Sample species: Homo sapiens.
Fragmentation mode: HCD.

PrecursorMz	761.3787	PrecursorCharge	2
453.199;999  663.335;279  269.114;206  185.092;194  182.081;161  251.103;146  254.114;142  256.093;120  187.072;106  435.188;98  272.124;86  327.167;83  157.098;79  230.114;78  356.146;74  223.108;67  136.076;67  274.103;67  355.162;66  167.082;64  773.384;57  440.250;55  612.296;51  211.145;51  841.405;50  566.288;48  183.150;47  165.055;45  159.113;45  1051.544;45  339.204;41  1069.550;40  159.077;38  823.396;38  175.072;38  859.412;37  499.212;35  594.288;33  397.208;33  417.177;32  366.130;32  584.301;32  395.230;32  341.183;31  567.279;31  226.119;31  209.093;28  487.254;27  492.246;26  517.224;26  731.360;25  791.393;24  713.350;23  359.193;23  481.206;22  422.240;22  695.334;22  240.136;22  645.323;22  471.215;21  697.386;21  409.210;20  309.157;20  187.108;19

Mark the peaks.
182.081 y1 +Y
269.114 y2 +S
356.146 y3 +S
453.199 y4 +P
566.288 y5 +L
663.335 y6 +P
791.393 y7 +Q
187.072 b2 +GE
274.103 b3 +S
517.224 b6 +VGS
731.360 b8 +IT
859.412 b9 +Q
1069.550 b11 +PL
251.103 y2-H2O
435.188 y4-H2O
645.323 y6-H2O
773.384 y7-H2O
256.093 b3-H2O
355.162 b4-H2O
499.212 b6-H2O
612.296 b7-H2O
713.350 b8-H2O
841.405 b9-H2O
1051.544 b11-H2O
159.077 a2
157.098 internal VG
159.113 internal SV-CO
167.082 internal PS-H2O
175.072 internal SS
183.150 internal PL-CO
185.092 internal PS
187.108 internal SV
211.145 internal PL
226.119 internal QP
230.114 internal TQ
254.114 internal PSS-H2O
272.124 internal PSS
309.157 internal TQP-H2O
327.167 internal TQP
339.204 internal QPL
359.193 internal GSIT
395.230 internal PLPS
440.250 internal ITQP
136.076 immonium Y

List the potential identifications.
GESVGSITQPLPSSY (0.99)

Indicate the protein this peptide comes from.
Oxysterol-binding protein-related protein 5 (OSBPL5, Q9H0X9), residues 206 to 220.